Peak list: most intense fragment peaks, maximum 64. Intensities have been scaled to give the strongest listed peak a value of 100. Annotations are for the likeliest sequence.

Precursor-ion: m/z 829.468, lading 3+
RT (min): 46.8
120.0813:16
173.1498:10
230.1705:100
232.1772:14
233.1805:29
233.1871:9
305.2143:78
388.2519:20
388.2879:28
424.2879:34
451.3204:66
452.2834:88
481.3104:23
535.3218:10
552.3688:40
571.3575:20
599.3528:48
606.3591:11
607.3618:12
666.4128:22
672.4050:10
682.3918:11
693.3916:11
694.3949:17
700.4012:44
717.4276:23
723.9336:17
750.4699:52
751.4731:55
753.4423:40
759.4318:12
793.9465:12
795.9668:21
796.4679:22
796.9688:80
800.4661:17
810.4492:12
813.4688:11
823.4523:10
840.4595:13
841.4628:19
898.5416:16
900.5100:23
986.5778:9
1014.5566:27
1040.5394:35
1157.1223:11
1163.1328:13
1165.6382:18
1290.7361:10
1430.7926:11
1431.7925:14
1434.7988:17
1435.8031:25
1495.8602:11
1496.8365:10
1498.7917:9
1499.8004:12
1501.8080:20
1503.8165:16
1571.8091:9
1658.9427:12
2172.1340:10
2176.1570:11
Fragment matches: Imm-F (120.0813); whole tag (305.2143); a1 (424.2879); y1 (451.3204); b1 (452.2834); y2 (552.3688); a2 (571.3575); b2 (599.3528); y3 (666.4128); a3 (672.4050); b3-H2O (682.3918); b3 (700.4012); y7^2 (723.9336); y4 (753.4423); int PDK[TMTpro]N (759.4318); b8^2 (793.9465); b4-H2O (810.4492); y5 (900.5100); y6 (1014.5566); b6 (1040.5394); y9 (1658.9427)
Best candidate: [TMTpro]-FFTQPDK[TMTpro]NFSNTK[TMTpro]
Conf.: secure, 99%
Modified residues: a TMTpro tag on the N-terminus, a TMTpro tag on K7 and a TMTpro tag on K13 | Backbone bonds with an ion: 11 of 12 | From protein: Sister chromatid cohesion protein PDS5 homolog B (Pds5b, Q4VA53) | Residues: 1097-1109 | Precursor neutral mass: 2485.382 Da

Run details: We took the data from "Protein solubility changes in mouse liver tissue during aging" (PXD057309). Sample source (organism): Mus musculus. The study examines how protein solubility changes in mouse liver with age, profiling soluble and insoluble (insolubilome) protein fractions. Liver tissue fractions from mice of different ages were TMT 18-plex labelled, pooled and fractionated, so each run holds all conditions. The sample: run type: fraction series; material: liver; fraction: 15. The digestion used trypsin. Instrument and fragmentation method: Orbitrap Exploris 480, HCD.